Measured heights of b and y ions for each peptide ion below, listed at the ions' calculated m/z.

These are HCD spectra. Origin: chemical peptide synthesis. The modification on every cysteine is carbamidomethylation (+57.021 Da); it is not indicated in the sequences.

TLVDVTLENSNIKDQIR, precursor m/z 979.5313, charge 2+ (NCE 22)
1216.628 | 1000 y10
765.418 | 929 y13^2
872.465 | 929 y15^2
1087.585 | 929 y9
1430.760 | 786 y12
416.262 | 643 y3
531.289 | 643 y4
175.119 | 500 y1
429.234 | 500 b4
659.383 | 428 y5
822.931 | 428 y14^2
973.543 | 428 y8
1329.712 | 428 y11
528.303 | 357 b5
1299.679 | 357 b12
1542.801 | 357 b14
215.139 | 286 b2
629.350 | 286 b6
715.884 | 286 y12^2
742.435 | 286 b7
871.477 | 286 b8
1783.944 | 286 b16
1644.855 | 214 y14
288.203 | 143 y2
772.468 | 143 y6
886.510 | 143 y7
1072.552 | 143 b10

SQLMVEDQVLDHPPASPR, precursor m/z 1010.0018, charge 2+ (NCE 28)
624.346 | 1000 y6
761.405 | 353 y7
1395.657 | 294 b12
329.182 | 235 b3
527.294 | 177 y5
902.457 | 177 y16^2
989.516 | 177 y9
216.098 | 118 b2
460.222 | 118 b4
780.394 | 118 y14^2
845.914 | 118 y15^2
876.432 | 118 y8
1030.487 | 118 b9
1088.585 | 118 y10
1216.643 | 118 y11
1331.670 | 118 y12
272.172 | 59 y2
359.204 | 59 y3
559.291 | 59 b5
803.360 | 59 b7
1460.713 | 59 y13

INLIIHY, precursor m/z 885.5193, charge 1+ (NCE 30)
319.140 | 1000 y2
341.218 | 950 b3
454.302 | 510 b4
228.134 | 390 b2
432.224 | 320 y3
704.445 | 160 b6
545.308 | 90 y4
567.386 | 80 b5
658.392 | 50 y5

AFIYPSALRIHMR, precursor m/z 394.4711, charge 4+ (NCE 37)
540.808 | 1000 y9^2
175.119 | 930 y1
492.282 | 850 y8^2
448.766 | 300 y7^2
219.113 | 290 b2
556.302 | 220 y4
443.218 | 130 y3
306.159 | 120 y2
622.340 | 120 y10^2
356.705 | 50 y5^2
413.247 | 50 y6^2

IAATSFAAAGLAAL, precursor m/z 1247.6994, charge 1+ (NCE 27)
861.446 | 1000 b10
974.531 | 510 b11
733.388 | 430 b8
804.425 | 410 b9
1045.568 | 370 b12
662.351 | 330 b7
591.314 | 170 b6
1116.605 | 140 b13
586.356 | 110 y7
657.393 | 70 y8
357.213 | 40 b4
515.319 | 40 y6
256.166 | 30 b3
185.128 | 20 b2
444.245 | 20 b5
891.493 | 20 y10
274.176 | 10 y3

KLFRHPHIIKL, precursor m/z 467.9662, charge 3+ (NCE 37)
458.767 | 1000 b7^2
515.309 | 421 b8^2
260.197 | 342 y2
682.415 | 329 b5
132.102 | 303 y1
545.356 | 211 b4
242.186 | 132 b2
916.526 | 132 b7
571.851 | 118 b9^2
637.398 | 105 y10^2
373.281 | 79 y3
580.856 | 79 y9^2
312.216 | 66 y5^2
360.742 | 53 y6^2
341.711 | 39 b5^2
390.237 | 39 b6^2
486.365 | 39 y4
623.424 | 39 y5
1029.610 | 39 b8
635.898 | 26 b10^2
720.477 | 26 y6
779.468 | 26 b6
389.255 | 13 b3

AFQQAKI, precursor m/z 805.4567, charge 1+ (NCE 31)
347.171 | 1000 b3
546.267 | 890 b5
475.230 | 840 b4
260.197 | 500 y2
331.234 | 380 y3
459.293 | 360 y4
219.113 | 300 b2
587.351 | 250 y5

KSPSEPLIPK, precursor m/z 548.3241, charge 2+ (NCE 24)
244.166 | 1000 y2
880.514 | 700 y8
852.483 | 660 b8
440.761 | 590 y8^2
967.546 | 430 y9
216.134 | 380 b2
484.277 | 270 y9^2
567.386 | 130 y5
529.262 | 70 b5
739.398 | 60 b7
783.461 | 40 y7
949.535 | 40 b9
147.113 | 30 y1
475.271 | 30 b9^2
696.429 | 30 y6
357.250 | 20 y3
426.745 | 10 b8^2

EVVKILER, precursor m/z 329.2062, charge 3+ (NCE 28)
530.330 | 1000 y4
417.246 | 920 y3
304.162 | 680 y2
329.716 | 540 y5^2
379.250 | 250 y6^2
175.119 | 240 y1
658.425 | 170 y5
209.126 | 30 y3^2
428.784 | 30 y7^2